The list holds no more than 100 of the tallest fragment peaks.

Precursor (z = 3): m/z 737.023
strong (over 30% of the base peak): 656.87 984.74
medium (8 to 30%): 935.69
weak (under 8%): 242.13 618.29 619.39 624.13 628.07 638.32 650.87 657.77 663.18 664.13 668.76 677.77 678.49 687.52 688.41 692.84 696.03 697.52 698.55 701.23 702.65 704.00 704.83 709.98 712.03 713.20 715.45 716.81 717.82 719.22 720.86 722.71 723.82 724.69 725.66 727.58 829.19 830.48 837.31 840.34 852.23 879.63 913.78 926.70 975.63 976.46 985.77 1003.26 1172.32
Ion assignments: 696.03 is y12++ | 829.19 is y14++ | 879.63 is y15++ | 984.74 is y17++ | 656.87 is y17+++ | 242.13 is b2 | 975.63 is y17-H2O++ | 935.69 is y17-H3PO4++ or y16++
Top hit: LQPLTS(+79.97)VDSDNDFVTPKPR
Posterior probability: 0.50
Also possible: LQPLT(+79.97)SVDSDNDFVTPKPR - 0.20; LQPLTSVDSDNDFVT(+79.97)PKPR - 0.15; LQPLTSVDS(+79.97)DNDFVTPKPR - 0.05
Positional isomers that this scan does not fully resolve.
Source protein: Condensin complex subunit 1 (Ncapd2, Q8K2Z4); Organism: Mus musculus; Precursor neutral mass: 2208.047 Da

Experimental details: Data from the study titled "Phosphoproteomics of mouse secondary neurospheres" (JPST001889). In terms of species, the sample is from Mus musculus. Conditions of this sample: material: secondary neurospheres (neural stem cells). The peptides come from proteins digested with trypsin. The instrument was LTQ Orbitrap. Fragment tolerance: 0.5 m/z.